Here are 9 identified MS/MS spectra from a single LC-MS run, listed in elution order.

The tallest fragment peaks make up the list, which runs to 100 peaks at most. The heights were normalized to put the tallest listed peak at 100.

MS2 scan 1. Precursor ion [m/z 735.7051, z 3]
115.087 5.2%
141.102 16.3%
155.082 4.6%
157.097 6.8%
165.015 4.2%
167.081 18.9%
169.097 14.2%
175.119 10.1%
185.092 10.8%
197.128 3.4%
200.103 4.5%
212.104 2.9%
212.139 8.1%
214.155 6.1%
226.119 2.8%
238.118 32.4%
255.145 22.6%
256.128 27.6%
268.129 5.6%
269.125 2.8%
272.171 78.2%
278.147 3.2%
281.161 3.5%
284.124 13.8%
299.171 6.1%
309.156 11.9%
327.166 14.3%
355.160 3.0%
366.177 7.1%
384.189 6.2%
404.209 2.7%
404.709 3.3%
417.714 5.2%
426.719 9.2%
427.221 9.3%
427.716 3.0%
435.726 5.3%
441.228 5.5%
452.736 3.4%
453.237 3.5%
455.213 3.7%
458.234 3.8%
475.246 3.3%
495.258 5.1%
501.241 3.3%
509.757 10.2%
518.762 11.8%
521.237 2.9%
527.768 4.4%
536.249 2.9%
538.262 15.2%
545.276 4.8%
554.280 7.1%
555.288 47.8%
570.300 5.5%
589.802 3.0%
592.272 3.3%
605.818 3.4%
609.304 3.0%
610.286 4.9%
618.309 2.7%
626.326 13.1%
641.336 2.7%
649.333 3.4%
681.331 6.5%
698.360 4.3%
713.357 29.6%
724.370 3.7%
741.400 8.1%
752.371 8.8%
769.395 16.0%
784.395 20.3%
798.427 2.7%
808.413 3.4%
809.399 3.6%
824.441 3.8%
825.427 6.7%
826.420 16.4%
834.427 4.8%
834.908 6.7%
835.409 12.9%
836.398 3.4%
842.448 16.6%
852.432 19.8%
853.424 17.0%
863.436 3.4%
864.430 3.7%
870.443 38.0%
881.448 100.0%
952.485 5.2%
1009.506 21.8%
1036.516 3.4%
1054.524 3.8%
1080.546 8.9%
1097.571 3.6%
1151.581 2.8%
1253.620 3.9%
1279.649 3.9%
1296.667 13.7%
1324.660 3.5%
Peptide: QLGRDAGATPSAAGAPASAPGEPR [firm, 99%]
Mass error: +0.0 ppm
Assignments:
ion	m/z
y1	175.119
y2	272.171
y4	458.234
y5	555.288
y5++	278.147
y6	626.326
y7	713.357
y8	784.395
y9	881.448
y9++	441.228
y10	952.485
y11	1009.506
y12	1080.546
y13	1151.581
b3	299.171
b5	570.300
b6	641.336
b7	698.360
b8	769.395
b9	870.443
b9++	435.726
b11	1054.524
b11++	527.768
b14	1253.620
b15	1324.660
y2-NH3	255.145
y3-NH3	384.189
y5-NH3	538.262
y6-NH3	609.304
y9-H2O	863.436
y19-H2O++	809.399
b3-H2O	281.161
b7-NH3	681.331
b8-NH3	752.371
b9-H2O	852.432
b9-H2O++	426.719
b10-H2O++	475.246
b11-H2O	1036.516
b11-H2O++	518.762
b12-H2O++	554.280
b13-H2O++	589.802
b14-H2O++	618.309
a2	214.155
a8	741.400
a9	842.448
a15	1296.667
internal AP-CO	141.102
internal PG	155.082
internal PS-CO	157.097
internal PS-H2O	167.081
internal AP	169.097
internal PS	185.092
internal AGA	200.103
internal GAP	226.119
internal PSA-H2O	238.118
internal PSA	256.128
internal PGE	284.124
internal GATP	327.166
internal APGE	355.160
b9-H2O++ iso1	427.221

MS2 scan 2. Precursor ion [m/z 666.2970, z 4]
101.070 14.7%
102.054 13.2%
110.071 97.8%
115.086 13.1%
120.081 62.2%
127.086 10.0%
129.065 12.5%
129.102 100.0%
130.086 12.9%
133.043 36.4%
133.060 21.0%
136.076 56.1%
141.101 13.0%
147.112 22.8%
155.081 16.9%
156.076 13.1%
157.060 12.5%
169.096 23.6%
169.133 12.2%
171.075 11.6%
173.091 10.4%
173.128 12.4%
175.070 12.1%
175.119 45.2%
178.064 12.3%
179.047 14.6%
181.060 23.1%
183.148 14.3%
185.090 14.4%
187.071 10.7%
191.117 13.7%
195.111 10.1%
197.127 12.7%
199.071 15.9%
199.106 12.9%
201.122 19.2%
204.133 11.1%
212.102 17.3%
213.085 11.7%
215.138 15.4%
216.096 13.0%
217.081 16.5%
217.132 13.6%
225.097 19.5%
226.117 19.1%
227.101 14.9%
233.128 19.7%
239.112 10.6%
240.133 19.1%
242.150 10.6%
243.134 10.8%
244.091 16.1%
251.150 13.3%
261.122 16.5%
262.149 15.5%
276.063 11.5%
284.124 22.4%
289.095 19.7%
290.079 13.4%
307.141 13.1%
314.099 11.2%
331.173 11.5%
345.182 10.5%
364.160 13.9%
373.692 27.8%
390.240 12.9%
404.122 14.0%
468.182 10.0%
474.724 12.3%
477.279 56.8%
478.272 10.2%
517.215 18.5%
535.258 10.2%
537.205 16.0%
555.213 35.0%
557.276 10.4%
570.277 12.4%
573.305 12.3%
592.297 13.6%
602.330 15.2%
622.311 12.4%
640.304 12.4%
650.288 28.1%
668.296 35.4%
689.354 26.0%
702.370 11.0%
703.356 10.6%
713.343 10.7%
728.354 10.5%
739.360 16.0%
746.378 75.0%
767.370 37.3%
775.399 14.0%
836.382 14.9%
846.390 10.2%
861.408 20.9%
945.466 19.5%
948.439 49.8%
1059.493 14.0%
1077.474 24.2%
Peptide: DQSHSLVSSQDC[+57.0215]QLESDGPDSKSR [firm, 99%]
Mass error: +0.6 ppm
Assignments:
ion	m/z
y1	175.119
y2	262.149
y3	390.240
y4	477.279
y5	592.297
y6	689.354
y6++	345.182
y7	746.378
y7++	373.692
y8	861.408
y9	948.439
y9++	474.724
y10	1077.474
b2	244.091
b4	468.182
b5	555.213
b6	668.296
b7	767.370
b10++	535.258
y7-H2O	728.354
b3-NH3	314.099
b5-H2O	537.205
b6-H2O	650.288
b8-H2O	836.382
a2	216.096
a6	640.304
internal QDC[+57.0215]	404.122
imm. Q	101.070
imm. E	102.054
imm. H	110.071
imm. C(cam)	133.043

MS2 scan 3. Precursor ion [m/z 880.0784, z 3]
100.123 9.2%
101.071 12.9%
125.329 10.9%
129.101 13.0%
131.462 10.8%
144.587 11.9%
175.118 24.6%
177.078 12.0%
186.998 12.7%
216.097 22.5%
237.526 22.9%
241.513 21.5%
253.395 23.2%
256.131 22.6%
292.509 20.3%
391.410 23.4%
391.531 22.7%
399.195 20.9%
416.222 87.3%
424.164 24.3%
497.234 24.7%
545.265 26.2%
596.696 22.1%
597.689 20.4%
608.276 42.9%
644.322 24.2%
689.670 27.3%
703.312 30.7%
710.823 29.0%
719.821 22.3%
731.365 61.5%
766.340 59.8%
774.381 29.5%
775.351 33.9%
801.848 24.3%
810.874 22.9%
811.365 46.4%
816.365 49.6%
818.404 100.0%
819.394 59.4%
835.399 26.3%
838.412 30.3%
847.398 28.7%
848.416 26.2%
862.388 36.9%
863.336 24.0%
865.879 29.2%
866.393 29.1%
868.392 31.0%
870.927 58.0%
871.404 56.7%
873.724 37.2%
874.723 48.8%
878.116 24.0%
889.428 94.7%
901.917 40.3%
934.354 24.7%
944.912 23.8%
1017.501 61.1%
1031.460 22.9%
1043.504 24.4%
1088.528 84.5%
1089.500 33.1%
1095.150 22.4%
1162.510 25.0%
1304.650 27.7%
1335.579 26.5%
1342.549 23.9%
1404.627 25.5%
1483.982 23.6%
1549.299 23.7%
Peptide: C[+57.0215]LPC[+57.0215]HREPLATSQAQASSVEPGSR [good, 90%]
Mass error: -9.6 ppm
Assignments:
ion	m/z
y1	175.118
y4	416.222
y5	545.265
y7	731.365
y8	818.404
y9	889.428
y10	1017.501
y11	1088.528
y4-NH3	399.195
b12-H2O	1404.627
b12-NH3++	703.312
b15-H2O++	866.393
b16-H2O++	901.917
imm. Q	101.071

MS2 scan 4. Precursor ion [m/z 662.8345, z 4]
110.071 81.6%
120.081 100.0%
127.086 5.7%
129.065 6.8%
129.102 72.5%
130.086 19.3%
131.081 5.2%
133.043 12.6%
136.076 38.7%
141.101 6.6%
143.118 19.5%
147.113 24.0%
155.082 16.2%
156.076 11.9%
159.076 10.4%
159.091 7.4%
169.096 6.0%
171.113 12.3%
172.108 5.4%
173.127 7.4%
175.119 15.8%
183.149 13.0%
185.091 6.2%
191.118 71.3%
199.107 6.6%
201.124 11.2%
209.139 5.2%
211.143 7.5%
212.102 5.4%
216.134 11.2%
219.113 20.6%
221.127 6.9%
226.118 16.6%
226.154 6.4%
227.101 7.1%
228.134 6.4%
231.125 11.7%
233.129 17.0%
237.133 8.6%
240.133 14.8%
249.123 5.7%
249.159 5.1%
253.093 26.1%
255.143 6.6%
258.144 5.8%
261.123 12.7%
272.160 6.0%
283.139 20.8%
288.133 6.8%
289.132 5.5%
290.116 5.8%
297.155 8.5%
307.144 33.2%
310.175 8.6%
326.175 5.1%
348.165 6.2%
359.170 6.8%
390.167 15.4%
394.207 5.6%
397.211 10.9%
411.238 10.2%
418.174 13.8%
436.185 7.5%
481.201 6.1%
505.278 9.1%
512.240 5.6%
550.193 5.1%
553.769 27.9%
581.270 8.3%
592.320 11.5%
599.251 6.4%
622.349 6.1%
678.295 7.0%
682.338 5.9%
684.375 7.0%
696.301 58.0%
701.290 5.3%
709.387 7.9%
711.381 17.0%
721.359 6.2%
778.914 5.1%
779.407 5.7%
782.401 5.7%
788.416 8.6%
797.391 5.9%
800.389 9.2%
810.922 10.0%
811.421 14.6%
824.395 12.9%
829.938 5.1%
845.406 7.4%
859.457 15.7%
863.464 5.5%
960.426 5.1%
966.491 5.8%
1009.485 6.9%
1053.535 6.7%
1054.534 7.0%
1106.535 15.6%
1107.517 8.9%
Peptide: AFTGLSGLSKHVQTDPGQKPYEC[+57.0215]K [good, 90%]
Mass error: +0.9 ppm
Assignments:
ion	m/z
y1	147.113
y2	307.144
y3	436.185
y4	599.251
y5	696.301
y6	824.395
y8	1009.485
y9	1106.535
y9++	553.769
b2	219.113
y1-H2O	129.102
y1-NH3	130.086
y2-H2O	289.132
y2-NH3	290.116
y3-H2O	418.174
y5-H2O	678.295
b4-H2O	359.170
b16-H2O++	811.421
a2	191.118
internal PG-CO	127.086
internal TG-CO	131.081
internal GL-CO	143.118
internal PG	155.082
internal TG	159.076
internal GL	171.113
internal LS-CO	173.127
internal LS	201.124
internal HV-CO	209.139
internal SK	216.134
internal FT-CO	221.127
internal KP	226.154
internal VQ	228.134
internal PY-CO	233.129
internal HV	237.133
internal GLS-H2O	240.133
internal FT	249.123
internal GLS	258.144
internal PY	261.123
internal TGL	272.160
internal PGQ	283.139
internal PYE	390.167
internal PGQK	411.238
internal PYEC[+57.0215]	550.193
imm. H	110.071
imm. F	120.081
imm. C(cam)	133.043
imm. Y	136.076

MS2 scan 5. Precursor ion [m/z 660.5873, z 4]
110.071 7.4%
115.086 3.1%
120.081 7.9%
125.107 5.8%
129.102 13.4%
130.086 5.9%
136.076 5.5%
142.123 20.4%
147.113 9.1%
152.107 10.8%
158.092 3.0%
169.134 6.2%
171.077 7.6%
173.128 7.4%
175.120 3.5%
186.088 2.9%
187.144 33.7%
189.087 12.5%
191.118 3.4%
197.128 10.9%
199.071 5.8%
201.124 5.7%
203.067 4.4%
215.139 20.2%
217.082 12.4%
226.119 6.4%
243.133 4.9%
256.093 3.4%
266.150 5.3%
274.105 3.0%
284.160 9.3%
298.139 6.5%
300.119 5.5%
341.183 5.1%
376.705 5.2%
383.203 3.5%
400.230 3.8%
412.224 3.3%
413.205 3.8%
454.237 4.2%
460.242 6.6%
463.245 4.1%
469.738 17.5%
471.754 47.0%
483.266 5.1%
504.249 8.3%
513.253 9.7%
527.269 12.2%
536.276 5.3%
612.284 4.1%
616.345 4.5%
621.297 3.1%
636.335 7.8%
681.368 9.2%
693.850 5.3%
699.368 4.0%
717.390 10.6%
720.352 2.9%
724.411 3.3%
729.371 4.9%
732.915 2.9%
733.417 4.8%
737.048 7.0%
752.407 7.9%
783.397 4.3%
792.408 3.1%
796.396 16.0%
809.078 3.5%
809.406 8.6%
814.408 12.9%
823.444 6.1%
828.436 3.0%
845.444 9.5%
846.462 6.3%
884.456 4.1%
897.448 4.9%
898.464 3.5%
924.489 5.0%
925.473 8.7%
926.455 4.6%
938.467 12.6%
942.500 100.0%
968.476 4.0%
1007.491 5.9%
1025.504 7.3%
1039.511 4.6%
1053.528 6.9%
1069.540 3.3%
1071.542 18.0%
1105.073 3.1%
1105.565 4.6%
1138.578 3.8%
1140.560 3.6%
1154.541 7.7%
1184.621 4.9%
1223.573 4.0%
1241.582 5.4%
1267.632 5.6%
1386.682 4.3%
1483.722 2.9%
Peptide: LTSEPERALNAADSLEPQTRPTDK [firm, 99%]
Mass error: +0.1 ppm
Assignments:
ion	m/z
y1	147.113
y4	460.242
y5	616.345
y6	717.390
y7	845.444
y8	942.500
y8++	471.754
y9	1071.542
y9++	536.276
y10	1184.621
y11++	636.335
y12	1386.682
y12++	693.850
y13++	729.371
y20++	1105.073
y20+++	737.048
y22+++	809.078
b2	215.139
b8	884.456
y1-H2O	129.102
y1-NH3	130.086
y6-H2O	699.368
y7-NH3	828.436
y8-H2O	924.489
y8-NH3	925.473
y8-NH3++	463.245
y9-H2O	1053.528
y9-H2O++	527.269
y13-H2O++	720.352
b2-H2O	197.128
b3-H2O	284.160
b4-H2O	413.205
b7-NH3	796.396
a2	187.144
internal NA-CO	158.092
internal TS-H2O	171.077
internal SL-CO	173.128
internal NA	186.088
internal TS	189.087
internal SE-H2O	199.071
internal SL	201.124
internal DS	203.067
internal SE	217.082
internal PQ	226.119
internal LE	243.133
internal ADS-H2O	256.093
internal ADS	274.105
internal PER	383.203
internal PQTR	483.266
internal PERALN	681.368
y22+++ iso1	809.406
y20++ iso1	1105.565

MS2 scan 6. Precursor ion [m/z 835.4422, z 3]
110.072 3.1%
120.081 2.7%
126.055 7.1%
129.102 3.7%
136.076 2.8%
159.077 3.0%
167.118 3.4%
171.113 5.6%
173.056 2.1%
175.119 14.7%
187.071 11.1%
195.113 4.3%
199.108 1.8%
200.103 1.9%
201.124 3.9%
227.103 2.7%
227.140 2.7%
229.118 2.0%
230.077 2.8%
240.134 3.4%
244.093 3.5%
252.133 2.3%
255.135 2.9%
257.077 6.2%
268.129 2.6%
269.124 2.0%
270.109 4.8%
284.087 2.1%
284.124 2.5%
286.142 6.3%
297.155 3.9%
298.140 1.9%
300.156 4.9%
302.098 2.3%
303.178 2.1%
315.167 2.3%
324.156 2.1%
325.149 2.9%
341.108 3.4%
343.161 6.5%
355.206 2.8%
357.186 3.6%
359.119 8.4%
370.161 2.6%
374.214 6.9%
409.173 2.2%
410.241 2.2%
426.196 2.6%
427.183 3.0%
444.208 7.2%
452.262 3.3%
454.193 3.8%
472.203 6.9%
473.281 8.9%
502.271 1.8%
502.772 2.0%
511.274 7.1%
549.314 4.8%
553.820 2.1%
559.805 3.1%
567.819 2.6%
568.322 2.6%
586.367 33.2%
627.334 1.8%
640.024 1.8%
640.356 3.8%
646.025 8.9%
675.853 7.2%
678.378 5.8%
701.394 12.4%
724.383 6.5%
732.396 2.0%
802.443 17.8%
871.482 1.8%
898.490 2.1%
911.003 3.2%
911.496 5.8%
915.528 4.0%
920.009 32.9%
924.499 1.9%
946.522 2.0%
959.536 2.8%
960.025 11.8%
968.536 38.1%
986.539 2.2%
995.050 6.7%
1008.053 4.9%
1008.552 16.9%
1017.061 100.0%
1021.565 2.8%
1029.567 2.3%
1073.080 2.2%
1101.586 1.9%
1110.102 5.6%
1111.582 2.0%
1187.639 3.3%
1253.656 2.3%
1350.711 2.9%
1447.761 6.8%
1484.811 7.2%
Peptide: GDLGEPPPTRPTVGTNLTDIVAQR [firm, 99%]
Mass error: +0.7 ppm
Assignments:
ion	m/z
y1	175.119
y2	303.178
y3	374.214
y4	473.281
y5	586.367
y6	701.394
y7	802.443
y8	915.528
y9	1029.567
y11	1187.639
y14	1484.811
y16++	871.482
y17++	920.009
y18++	968.536
y19++	1017.061
y21++	1110.102
b2	173.056
b3	286.142
b4	343.161
b5	472.203
y3-NH3	357.186
y17-H2O++	911.003
y17-NH3++	911.496
y18-H2O++	959.536
y18-NH3++	960.025
y19-H2O++	1008.053
y19-NH3++	1008.552
b3-H2O	268.129
b4-H2O	325.149
b5-H2O	454.193
a4	315.167
a5	444.208
internal GT	159.077
internal PP-CO	167.118
internal LG	171.113
internal GE	187.071
internal PP	195.113
internal PT	199.108
internal AQ	200.103
internal TV	201.124
internal EP	227.103
internal DL	229.118
internal GEP	284.124
internal LGE	300.156
internal EPP	324.156
internal PTR	355.206
internal PPTR	452.262
internal PPPTR	549.314

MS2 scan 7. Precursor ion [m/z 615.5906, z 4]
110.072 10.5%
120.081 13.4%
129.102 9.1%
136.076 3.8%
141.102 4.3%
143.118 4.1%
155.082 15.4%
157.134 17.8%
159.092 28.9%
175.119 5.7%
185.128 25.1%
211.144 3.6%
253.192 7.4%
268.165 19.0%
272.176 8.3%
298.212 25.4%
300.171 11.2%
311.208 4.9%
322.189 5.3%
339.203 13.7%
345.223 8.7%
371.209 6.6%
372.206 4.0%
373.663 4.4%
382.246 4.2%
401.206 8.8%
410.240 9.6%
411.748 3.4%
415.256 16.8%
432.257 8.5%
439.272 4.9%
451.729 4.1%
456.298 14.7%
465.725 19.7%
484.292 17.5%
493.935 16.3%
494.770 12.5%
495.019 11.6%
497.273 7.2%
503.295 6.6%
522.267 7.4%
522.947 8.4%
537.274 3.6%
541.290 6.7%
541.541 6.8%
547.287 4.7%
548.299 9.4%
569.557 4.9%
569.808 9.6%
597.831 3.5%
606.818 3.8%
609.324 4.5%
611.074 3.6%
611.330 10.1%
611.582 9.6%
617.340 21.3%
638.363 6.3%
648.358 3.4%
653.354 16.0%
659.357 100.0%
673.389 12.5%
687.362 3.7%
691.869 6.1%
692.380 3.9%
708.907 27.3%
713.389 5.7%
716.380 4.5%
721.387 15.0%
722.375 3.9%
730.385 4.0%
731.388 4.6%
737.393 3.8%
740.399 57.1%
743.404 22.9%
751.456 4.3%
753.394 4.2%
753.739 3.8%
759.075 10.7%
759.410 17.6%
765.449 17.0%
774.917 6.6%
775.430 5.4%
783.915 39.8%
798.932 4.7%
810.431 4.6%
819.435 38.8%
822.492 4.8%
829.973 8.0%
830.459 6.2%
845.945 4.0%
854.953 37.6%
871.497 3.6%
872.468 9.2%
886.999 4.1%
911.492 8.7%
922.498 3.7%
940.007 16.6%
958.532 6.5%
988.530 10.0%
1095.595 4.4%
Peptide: LALWPGLAASPSTVHSKPVSDVAR [firm, 99%]
Mass error: +0.0 ppm
Assignments:
ion	m/z
y1	175.119
y3	345.223
y5	547.287
y7	743.404
y7++	372.206
y8	871.497
y9	958.532
y10	1095.595
y10++	548.299
y11++	597.831
y12++	648.358
y13++	691.869
y14++	740.399
y14+++	493.935
y15++	783.915
y15+++	522.947
y16++	819.435
y17++	854.953
y18++	911.492
y19++	940.007
y20++	988.530
y20+++	659.357
y21+++	721.387
y21++++	541.290
y22+++	759.075
y22++++	569.557
b2	185.128
b3	298.212
b4	484.292
b6	638.363
b7	751.456
b8	822.492
y14-H2O++	731.388
y15-H2O++	774.917
y16-H2O++	810.431
y17-H2O++	845.945
a2	157.134
a4	456.298
parent-NH3++++	611.330
internal PG	155.082
internal PGL	268.165
internal LW-CO	272.176
internal LW	300.171
internal PGLA	339.203
internal ALW	371.209
internal VSDV	401.206
internal PGLAA	410.240
internal PGLAAS	497.273
internal PSTVH	522.267
imm. H	110.072
imm. W	159.092
y21++++ iso1	541.541
y22++++ iso1	569.808
parent-NH3++++ iso1	611.582
y22+++ iso1	759.410

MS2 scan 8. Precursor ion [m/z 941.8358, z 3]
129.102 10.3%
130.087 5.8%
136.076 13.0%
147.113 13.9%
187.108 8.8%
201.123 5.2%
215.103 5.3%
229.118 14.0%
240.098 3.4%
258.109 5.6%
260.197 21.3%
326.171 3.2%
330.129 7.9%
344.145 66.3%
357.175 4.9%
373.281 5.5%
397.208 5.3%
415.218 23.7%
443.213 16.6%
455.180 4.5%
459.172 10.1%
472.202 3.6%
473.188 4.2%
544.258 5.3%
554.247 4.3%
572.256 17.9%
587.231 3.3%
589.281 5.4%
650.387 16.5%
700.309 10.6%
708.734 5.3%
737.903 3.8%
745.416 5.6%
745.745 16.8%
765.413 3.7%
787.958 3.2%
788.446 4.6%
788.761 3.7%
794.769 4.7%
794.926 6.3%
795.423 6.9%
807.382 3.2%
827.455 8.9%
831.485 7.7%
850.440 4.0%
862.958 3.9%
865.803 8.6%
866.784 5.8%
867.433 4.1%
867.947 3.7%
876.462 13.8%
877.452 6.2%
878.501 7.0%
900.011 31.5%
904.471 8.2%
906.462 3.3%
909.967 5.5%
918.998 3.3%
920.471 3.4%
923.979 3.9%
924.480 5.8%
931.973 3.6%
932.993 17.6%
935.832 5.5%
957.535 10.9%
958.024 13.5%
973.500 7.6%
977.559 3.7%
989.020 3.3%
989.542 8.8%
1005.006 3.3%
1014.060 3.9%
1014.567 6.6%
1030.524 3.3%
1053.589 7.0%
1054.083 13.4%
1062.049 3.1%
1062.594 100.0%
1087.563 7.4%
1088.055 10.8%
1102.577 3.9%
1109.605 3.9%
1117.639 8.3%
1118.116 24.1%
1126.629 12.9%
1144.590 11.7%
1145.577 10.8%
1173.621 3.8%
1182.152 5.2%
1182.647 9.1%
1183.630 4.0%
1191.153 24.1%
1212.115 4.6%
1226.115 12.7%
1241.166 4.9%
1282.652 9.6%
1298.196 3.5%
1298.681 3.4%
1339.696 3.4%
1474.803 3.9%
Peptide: LDDVEQPLDHSSLRQLVLDNYILK [firm, 99%]
Mass error: +1.5 ppm
Assignments:
ion	m/z
y1	147.113
y2	260.197
y3	373.281
y5	650.387
y6	765.413
y7	878.501
y8	977.559
y13++	787.958
y14++	831.485
y15++	900.011
y16++	957.535
y17++	1014.060
y18++	1062.594
y19++	1126.629
y20++	1191.153
y21+++	827.455
y22++	1298.196
y22+++	865.803
b2	229.118
b3	344.145
b4	443.213
b5	572.256
b6	700.309
b15++	867.433
b16++	923.979
b17++	973.500
b19++	1087.563
b20++	1144.590
b21++	1226.115
b22++	1282.652
y1-H2O	129.102
y1-NH3	130.087
y18-H2O++	1053.589
y18-NH3++	1054.083
y19-NH3++	1118.116
y20-H2O++	1182.152
y20-NH3++	1182.647
b5-H2O	554.247
a2	201.123
a4	415.218
a5	544.258
parent-H2O+++	935.832
internal DV-CO	187.108
internal DV	215.103
internal EQ-H2O	240.098
internal EQ	258.109
internal PLD	326.171
internal DDV	330.129
internal VEQ	357.175
internal DDVE	459.172
internal DVEQ	472.202
imm. Y	136.076
b16++ iso1	924.480
y17++ iso1	1014.567
b19++ iso1	1088.055

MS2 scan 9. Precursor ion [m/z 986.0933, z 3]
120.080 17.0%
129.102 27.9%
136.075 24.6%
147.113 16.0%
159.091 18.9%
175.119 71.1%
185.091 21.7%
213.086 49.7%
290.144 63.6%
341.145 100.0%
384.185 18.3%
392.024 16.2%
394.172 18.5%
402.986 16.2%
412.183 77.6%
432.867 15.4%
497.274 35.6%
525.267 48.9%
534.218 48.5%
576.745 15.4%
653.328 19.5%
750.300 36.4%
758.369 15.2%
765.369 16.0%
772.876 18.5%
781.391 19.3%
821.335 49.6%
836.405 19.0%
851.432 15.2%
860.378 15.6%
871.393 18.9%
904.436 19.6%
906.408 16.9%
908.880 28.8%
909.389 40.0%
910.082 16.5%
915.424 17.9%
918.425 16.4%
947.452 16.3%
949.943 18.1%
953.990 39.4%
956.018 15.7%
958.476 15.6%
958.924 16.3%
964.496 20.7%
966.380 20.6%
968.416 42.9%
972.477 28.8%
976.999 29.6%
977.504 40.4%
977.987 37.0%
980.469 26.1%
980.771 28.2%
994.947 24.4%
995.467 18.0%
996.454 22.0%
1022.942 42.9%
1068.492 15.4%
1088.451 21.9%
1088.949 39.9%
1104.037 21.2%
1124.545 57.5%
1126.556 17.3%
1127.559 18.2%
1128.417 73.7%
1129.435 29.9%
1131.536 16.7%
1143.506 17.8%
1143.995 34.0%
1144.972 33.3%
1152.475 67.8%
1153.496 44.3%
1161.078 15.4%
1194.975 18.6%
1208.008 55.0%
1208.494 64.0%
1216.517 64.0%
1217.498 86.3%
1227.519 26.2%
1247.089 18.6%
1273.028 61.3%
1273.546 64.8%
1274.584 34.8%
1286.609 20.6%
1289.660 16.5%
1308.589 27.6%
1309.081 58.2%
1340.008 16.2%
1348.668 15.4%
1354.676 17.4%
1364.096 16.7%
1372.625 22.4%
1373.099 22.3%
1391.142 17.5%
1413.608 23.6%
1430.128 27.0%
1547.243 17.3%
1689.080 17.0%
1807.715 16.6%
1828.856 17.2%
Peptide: PDQALQQMLDRSC[+57.0215]WVC[+57.0215]FATDEDDR [firm, 99%]
Mass error: -0.2 ppm
Assignments:
ion	m/z
y1	175.119
y2	290.144
y4	534.218
y6	750.300
y7	821.335
y9	1128.417
y14++	908.880
y15++	966.380
y16++	1022.942
y17++	1088.451
y18++	1152.475
y19++	1216.517
y20++	1273.028
y21++	1308.589
y23++	1430.128
b2	213.086
b3	341.145
b4	412.183
b5	525.267
b6	653.328
b7	781.391
b15	1828.856
b16++	994.947
b17++	1068.492
y19-NH3++	1208.008
y22-NH3++	1364.096
b4-H2O	394.172
b15-NH3++	906.408
a2	185.091
a5	497.274
imm. F	120.080
imm. W	159.091
y14++ iso1	909.389
y17++ iso1	1088.949
y21++ iso1	1309.081

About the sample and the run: Recorded for this sample: run type: standard. The fragmentation method was HCD. Origin: chemical peptide synthesis.